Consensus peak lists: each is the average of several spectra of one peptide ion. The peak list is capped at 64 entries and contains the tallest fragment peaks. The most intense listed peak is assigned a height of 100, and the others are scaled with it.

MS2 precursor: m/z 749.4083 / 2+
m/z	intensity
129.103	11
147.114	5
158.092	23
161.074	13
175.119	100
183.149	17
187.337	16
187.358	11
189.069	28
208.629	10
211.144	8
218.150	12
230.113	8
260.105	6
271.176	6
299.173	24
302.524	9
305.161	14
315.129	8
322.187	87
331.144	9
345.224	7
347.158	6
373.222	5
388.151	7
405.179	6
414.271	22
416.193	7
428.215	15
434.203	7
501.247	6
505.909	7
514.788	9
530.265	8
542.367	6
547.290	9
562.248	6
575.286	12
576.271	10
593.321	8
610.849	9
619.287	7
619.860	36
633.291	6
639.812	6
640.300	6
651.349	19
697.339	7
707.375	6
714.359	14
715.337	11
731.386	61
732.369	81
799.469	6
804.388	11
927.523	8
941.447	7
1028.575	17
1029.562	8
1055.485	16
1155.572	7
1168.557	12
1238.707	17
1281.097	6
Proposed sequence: GMAPLTQEQKPVAK
Probability correct: 99%
Mods: none | Formula: C65H112N18O20S | Calculated mass: 1496.8021 Da | Share of listed intensity explained: 22% | Cleavages seen: 9 of 13 | Protein: Cell division protein FtsZ (ftsZ, P0A9A6) | Protein positions: 343-356 | Protein's organism: Escherichia coli | Order taken from the database: G1-M2, P4-L5, E8-Q9, P11-V12
Explained peaks:
- 619.860: y11 2+
- 189.069: b2
- 414.271: y4
- 1238.707: y11
- 1028.575: y9
- 161.074: a2
- 218.150: y2
- 129.103: y1-H2O
- 610.849: y11-H2O 2+
- 514.788: y9 2+
- 927.523: y8
- 1029.562: y9 13C
- 260.105: b3
- 799.469: y7
- 542.367: y5
- 147.114: y1

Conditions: The origin of the sample is Escherichia coli. The peptide ions were fragmented by HCD.